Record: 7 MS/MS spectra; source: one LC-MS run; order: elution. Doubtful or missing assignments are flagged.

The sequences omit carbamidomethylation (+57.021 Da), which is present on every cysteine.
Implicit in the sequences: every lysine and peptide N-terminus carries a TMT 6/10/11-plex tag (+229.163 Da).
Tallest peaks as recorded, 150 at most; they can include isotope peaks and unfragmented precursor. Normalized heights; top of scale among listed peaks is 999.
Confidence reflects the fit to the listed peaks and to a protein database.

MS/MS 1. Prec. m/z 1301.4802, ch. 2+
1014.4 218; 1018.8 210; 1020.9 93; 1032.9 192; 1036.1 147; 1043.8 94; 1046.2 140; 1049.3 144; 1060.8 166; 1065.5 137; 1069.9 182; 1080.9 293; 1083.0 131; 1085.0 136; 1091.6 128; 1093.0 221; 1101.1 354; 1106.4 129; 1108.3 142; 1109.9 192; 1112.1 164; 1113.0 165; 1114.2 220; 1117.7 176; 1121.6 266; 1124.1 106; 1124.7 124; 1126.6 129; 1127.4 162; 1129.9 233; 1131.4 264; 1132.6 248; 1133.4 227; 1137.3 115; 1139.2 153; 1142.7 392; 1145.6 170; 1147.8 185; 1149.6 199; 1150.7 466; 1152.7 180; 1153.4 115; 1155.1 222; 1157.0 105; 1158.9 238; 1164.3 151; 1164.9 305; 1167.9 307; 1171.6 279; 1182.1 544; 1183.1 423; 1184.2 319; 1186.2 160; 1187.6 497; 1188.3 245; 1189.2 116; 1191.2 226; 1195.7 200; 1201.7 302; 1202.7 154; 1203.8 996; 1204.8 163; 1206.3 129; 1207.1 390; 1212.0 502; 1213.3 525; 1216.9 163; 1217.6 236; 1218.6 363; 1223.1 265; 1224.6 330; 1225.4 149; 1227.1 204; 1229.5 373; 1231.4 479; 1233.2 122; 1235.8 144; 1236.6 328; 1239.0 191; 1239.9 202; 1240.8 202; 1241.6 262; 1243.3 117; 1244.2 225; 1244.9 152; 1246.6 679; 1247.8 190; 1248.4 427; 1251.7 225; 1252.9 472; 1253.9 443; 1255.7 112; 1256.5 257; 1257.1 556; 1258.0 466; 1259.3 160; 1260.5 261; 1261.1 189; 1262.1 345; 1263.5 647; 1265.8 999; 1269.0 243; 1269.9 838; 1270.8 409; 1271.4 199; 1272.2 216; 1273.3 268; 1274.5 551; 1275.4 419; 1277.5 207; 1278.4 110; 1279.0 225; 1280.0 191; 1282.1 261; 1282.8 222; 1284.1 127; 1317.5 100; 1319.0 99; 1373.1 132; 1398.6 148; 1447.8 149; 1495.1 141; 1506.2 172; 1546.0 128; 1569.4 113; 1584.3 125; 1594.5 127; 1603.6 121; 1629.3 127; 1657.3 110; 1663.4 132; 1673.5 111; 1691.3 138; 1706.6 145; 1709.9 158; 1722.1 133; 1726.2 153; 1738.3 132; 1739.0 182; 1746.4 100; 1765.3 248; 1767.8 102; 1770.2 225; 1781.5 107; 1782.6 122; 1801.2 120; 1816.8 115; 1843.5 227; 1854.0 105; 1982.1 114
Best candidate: unknown

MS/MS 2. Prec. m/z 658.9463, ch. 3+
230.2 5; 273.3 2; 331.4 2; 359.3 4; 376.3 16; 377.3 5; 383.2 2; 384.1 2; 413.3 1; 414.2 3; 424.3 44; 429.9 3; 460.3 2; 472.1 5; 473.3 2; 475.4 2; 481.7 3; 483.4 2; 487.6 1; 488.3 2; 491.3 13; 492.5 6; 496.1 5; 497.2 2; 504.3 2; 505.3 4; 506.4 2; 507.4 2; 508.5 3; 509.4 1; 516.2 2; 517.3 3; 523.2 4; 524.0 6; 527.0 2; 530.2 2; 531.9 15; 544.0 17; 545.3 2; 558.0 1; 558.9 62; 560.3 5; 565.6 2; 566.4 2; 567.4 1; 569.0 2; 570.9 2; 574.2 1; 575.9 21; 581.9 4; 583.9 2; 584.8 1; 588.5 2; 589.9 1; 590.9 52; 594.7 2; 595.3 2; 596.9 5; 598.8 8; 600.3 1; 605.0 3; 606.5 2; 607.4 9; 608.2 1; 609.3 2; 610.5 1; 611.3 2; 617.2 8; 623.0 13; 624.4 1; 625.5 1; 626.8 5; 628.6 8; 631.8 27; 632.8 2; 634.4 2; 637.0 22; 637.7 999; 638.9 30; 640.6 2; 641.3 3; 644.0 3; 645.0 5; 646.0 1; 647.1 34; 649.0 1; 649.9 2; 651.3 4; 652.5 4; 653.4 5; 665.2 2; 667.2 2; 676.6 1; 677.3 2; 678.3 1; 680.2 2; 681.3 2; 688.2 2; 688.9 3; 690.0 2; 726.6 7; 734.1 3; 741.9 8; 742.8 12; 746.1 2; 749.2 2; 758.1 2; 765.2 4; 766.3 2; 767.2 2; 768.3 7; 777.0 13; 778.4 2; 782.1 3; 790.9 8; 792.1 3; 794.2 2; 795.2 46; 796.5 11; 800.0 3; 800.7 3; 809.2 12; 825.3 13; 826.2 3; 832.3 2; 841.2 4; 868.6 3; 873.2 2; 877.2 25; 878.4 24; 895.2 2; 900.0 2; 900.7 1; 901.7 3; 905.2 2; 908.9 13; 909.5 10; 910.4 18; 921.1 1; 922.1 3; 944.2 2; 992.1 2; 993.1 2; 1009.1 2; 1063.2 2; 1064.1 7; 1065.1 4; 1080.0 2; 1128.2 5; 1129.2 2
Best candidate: no peptide assigned

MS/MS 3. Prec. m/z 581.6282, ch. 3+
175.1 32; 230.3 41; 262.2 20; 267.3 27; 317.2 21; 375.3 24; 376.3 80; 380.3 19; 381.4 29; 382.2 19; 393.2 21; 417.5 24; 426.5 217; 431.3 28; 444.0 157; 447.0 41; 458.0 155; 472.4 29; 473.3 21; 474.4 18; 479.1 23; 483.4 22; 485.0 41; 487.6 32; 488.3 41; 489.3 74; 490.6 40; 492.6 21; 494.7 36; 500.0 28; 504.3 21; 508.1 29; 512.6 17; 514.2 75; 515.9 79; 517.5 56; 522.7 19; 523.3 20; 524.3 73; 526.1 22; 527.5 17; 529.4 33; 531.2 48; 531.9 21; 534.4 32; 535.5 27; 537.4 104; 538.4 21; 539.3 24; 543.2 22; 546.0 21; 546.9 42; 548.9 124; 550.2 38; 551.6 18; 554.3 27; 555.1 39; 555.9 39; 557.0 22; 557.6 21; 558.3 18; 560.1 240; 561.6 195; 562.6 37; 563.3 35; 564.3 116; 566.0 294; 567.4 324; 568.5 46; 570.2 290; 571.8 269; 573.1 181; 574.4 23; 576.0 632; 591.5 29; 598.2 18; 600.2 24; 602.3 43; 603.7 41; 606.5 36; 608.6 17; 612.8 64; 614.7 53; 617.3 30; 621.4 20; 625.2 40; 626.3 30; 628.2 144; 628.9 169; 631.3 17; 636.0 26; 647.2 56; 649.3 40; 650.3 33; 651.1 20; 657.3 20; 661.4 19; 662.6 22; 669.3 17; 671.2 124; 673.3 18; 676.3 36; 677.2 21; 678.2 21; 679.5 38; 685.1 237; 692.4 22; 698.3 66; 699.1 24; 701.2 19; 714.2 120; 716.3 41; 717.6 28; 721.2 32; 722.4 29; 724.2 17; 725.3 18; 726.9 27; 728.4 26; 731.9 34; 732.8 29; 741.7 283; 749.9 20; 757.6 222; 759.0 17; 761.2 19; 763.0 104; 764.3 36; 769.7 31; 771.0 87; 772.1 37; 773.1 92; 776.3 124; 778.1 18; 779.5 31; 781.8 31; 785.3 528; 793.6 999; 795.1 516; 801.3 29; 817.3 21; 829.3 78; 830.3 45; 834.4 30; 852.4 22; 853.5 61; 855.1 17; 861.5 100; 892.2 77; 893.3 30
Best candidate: unknown

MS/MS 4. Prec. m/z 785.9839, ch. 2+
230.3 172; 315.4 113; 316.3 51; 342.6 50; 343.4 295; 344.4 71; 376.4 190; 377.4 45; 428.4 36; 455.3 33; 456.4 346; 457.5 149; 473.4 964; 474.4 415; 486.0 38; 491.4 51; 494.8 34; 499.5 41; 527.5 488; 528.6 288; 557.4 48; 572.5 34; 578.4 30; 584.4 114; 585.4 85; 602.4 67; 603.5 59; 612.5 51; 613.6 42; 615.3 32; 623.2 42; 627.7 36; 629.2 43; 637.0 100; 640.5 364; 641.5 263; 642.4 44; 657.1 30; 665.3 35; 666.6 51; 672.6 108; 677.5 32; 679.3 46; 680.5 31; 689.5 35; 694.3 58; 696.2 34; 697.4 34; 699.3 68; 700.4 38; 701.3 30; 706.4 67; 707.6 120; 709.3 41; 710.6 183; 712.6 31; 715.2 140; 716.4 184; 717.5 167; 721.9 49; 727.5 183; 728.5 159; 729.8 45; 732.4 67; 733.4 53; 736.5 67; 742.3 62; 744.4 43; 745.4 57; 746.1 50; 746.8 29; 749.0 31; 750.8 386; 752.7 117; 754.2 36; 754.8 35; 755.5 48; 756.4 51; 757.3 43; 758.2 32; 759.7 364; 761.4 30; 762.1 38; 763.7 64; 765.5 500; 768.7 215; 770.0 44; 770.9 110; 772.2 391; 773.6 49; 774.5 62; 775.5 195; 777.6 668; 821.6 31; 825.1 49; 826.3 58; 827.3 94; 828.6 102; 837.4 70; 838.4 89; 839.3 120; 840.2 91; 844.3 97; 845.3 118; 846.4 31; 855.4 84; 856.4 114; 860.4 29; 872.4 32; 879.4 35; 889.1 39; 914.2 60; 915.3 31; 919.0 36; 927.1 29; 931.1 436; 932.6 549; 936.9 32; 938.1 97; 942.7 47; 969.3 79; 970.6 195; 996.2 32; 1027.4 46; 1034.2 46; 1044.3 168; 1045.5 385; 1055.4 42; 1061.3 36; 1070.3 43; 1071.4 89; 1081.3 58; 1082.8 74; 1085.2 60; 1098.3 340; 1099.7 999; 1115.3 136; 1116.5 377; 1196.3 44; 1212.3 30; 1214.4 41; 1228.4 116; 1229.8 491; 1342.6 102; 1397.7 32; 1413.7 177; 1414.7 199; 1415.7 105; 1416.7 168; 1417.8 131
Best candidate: ILALSQNEPK
Match confidence: 99%
Alternative assignments: -
Protein: Soluble lamin-associated protein of 75 kDa (FAM169A, Q9Y6X4); Location: 265-274
Assigned peaks: y2 = 473.4, b3 = 527.5, y2 M+1 = 474.4, b4 = 640.5, b2 = 456.4, b1 = 343.4, y1 = 376.4, y4 = 716.4, b5 = 727.5, y3-H2O = 584.4, a1 = 315.4, y3 = 602.4, a4 = 612.5, y1 M+1 = 377.4, a3 = 499.5, a2 = 428.4

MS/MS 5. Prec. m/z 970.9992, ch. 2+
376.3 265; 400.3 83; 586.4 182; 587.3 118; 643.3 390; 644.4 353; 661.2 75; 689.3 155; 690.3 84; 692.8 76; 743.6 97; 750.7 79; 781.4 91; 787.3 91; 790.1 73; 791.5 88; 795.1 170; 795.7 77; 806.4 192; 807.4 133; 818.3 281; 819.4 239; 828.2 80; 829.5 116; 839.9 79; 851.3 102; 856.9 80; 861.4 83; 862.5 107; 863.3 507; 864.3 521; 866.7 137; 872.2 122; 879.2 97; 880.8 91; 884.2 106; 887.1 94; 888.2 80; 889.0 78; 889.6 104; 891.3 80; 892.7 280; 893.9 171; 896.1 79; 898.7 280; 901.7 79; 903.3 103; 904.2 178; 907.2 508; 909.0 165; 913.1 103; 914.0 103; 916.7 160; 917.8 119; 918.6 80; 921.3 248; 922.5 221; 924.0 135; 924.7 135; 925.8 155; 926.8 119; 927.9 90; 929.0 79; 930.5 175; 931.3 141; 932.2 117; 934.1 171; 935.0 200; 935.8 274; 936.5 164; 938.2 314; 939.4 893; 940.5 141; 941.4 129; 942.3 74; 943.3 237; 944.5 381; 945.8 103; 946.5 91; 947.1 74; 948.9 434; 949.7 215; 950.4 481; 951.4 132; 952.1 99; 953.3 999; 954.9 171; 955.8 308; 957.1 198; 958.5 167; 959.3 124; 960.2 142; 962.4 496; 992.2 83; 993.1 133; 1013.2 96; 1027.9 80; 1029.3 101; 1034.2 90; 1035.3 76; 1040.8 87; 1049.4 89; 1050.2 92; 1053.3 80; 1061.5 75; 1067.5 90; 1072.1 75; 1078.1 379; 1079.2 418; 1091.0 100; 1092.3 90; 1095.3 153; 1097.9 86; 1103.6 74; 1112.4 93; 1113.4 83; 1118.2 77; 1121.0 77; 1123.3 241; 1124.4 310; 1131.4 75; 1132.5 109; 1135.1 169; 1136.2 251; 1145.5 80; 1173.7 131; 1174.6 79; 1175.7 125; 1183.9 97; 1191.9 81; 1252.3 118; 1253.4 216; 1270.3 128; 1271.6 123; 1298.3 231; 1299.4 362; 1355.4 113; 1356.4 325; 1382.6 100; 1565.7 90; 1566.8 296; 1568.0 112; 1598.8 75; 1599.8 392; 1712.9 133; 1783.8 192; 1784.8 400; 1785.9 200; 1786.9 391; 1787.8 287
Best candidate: LGCEEMEGYGPLK
Match confidence: 90%
Alternative assignments: -
Assigned peaks: y6 = 863.3, y4 = 643.3, b7 = 1078.1, b5 = 818.3, y1 = 376.3, y8 = 1123.3, b9 = 1298.3, y5 = 806.4, y3 = 586.4, b4 = 689.3, y9 = 1252.3, b10 = 1355.4, b12 = 1565.7, b4 M+1 = 690.3, b2 = 400.3, a4 = 661.2, y12 = 1598.8, a5 = 790.1

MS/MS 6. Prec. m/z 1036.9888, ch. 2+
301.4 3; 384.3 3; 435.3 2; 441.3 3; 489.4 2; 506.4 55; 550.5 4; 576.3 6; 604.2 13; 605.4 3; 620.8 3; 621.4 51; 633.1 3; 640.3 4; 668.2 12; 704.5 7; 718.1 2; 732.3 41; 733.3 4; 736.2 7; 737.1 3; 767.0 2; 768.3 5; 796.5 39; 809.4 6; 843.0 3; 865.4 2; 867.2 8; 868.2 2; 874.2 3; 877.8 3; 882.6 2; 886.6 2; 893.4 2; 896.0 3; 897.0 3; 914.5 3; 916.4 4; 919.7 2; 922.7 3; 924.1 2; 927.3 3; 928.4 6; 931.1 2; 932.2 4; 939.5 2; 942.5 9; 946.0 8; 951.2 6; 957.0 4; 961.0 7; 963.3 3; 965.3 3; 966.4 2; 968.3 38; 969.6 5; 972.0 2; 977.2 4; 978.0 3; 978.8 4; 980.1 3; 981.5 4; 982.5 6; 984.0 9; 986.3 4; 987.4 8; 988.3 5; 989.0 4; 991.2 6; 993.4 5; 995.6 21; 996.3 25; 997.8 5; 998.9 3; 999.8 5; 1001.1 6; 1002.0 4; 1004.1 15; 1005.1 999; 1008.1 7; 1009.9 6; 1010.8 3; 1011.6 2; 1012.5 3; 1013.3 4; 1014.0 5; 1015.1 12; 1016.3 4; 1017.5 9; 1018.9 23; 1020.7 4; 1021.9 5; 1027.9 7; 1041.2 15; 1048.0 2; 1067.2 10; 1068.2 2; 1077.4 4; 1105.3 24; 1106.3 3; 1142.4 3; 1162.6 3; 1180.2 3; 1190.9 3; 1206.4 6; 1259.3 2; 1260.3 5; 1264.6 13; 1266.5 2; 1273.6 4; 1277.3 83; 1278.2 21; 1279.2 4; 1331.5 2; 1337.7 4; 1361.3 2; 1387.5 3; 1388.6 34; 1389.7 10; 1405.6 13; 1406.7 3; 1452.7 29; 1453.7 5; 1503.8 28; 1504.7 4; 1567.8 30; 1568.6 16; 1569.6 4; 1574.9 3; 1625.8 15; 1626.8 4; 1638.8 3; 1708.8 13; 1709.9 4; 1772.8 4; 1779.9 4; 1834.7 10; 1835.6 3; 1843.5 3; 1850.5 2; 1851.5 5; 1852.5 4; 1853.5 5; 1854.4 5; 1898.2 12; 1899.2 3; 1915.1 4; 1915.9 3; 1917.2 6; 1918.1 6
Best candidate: AM[Oxidation]GYQPLVTMDDAMER
Match confidence: 90%
Alternative assignments: -
Protein: Sterol-4-alpha-carboxylate 3-dehydrogenase, decarboxylating (NSDHL, Q15738); Location: 346-361
Assigned peaks: y11 = 1277.3, y4 = 506.4, y5 = 621.4, b5 = 796.5, y8 = 968.3, y12-NH3 = 1388.6, b12 = 1567.8, b11 = 1452.7, y11 M+1 = 1278.2, b12 M+1 = 1568.6, y12-NH3 M+1 = 1389.7, b11 M+1 = 1453.7

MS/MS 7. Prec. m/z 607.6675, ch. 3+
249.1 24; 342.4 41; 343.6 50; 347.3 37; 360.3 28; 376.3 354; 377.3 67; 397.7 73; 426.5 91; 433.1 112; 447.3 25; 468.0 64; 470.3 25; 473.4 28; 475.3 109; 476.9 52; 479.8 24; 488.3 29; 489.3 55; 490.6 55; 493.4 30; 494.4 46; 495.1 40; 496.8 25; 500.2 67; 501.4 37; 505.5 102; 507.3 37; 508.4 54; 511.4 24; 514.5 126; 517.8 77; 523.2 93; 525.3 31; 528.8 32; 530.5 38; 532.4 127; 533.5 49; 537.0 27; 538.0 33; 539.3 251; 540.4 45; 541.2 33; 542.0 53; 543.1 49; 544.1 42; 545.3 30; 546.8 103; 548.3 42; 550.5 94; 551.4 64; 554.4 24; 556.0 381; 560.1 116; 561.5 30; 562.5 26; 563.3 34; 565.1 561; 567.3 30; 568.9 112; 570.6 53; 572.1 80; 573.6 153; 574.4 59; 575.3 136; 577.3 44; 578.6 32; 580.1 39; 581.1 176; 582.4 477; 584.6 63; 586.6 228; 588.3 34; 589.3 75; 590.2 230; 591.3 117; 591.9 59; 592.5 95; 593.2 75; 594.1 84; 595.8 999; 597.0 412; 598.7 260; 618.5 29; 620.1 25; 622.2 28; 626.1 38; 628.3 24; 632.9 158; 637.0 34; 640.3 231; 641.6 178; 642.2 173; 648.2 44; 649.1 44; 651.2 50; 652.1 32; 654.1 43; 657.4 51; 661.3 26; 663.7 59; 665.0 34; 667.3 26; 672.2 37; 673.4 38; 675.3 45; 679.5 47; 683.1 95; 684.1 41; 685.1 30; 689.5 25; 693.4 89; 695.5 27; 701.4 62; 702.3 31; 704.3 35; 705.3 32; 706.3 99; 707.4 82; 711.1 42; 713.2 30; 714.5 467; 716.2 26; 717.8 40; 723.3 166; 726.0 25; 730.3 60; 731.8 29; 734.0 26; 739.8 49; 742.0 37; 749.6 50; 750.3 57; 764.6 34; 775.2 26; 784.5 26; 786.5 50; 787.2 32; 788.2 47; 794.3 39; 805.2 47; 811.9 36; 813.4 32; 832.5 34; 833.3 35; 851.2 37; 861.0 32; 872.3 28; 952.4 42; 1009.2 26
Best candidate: unassigned

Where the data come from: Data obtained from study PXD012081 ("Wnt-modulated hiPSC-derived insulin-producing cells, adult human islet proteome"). The sample is from Homo sapiens. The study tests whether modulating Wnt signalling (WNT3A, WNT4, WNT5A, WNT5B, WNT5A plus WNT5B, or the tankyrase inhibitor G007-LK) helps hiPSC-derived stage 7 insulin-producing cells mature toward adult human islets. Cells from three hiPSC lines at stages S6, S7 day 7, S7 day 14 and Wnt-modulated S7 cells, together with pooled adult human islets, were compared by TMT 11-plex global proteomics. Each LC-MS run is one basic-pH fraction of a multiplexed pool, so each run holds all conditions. Sample details: run type: fraction series; material: hiPSC-derived pancreatic endocrine cells and adult pancreatic islets (mixed in TMT pool); extract: basic pH reversed-phase peptide fraction. Protease used: trypsin. MS2 spectra: CID, acquired on Orbitrap Fusion. Fragments were measured at unit resolution, so match them within 0.5 m/z.